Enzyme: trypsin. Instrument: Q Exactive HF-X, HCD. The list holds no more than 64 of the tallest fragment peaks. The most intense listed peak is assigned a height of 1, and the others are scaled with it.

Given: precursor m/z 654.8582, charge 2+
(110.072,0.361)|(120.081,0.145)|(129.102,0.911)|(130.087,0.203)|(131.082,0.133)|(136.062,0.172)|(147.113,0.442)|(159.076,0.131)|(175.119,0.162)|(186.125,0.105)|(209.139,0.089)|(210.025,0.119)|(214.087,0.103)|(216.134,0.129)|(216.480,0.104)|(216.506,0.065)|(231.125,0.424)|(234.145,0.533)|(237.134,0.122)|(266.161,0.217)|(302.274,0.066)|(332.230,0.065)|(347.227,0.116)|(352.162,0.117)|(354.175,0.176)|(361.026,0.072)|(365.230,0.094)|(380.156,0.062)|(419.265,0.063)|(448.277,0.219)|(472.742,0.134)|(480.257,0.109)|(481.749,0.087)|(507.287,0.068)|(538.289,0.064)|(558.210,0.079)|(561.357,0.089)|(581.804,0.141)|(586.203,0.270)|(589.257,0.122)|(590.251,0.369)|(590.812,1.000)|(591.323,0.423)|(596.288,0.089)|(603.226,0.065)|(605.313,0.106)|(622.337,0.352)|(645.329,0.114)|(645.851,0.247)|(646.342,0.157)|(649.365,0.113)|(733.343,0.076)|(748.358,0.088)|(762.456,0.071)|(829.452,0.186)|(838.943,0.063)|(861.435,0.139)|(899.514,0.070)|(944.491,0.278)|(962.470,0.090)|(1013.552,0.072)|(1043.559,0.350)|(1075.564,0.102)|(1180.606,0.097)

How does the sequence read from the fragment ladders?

With m/z 654.8582 and charge 2+, the precursor has a neutral mass of 1307.702 Da.

y series, C-terminal residue first, counted from water plus a proton (19.018):
y1 147.113: +128.095 = K
y2 234.145: +87.032 = S
y3 347.227: +113.082 = L/I
y4 448.277: +101.050 = T
y5 561.357: +113.080 = L/I
y7 829.452: +268.095 = a gap that may be H + M (this step gives no order)
y8 944.491: +115.039 = D
y9 1043.559: +99.068 = V
y10 1180.606: +137.047 = H
Final y -> MH+: 128.10 = K

Reading from the N-terminal end, the b series starts at a proton (1.007):
b2 266.161: +265.154 = a gap that may be H + K (this step gives no order)
b3 365.230: +99.069 = V
b4 480.257: +115.027 = D
b6 748.358: +268.101 = a gap that may be H + M (this step gives no order)
b7 861.435: +113.077 = L/I
b9 1075.564: +214.129 = a gap that may be L/I + T (this step gives no order)
Delta (MH+ - H2O - last b): 215.13 = a gap that may be K + S (this step gives no order)

Combined: KHVD[268.101 Da]LTLSK. These steps give only the mass of each gap. Read L as L or I.

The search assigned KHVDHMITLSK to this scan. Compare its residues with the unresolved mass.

268.101: HM, 268.099 by calculation
The whole peptide comes to 1307.702 Da, against 1307.702 measured.

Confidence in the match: firm, 99%
Explained peaks: H immonium = 110.072; y1-H2O = 129.102; y1-NH3 = 130.087; y1 = 147.113; int(HV-CO) = 209.139; y2-H2O = 216.134; y2 = 234.145; int(HV) = 237.134; b2 = 266.161; y3 = 347.227; int(HVD) = 352.162; b3 = 365.230; y4 = 448.277; y8++ = 472.742; b4 = 480.257; b8++ = 481.749; b9++ = 538.289; y5 = 561.357; b10++ = 581.804; y10++ = 590.812; precursor-H2O++ = 645.851; precursor-NH3++ = 646.342; b6 = 748.358; y7 = 829.452; b7 = 861.435; y8 = 944.491; y9 = 1043.559; b9 = 1075.564; y10 = 1180.606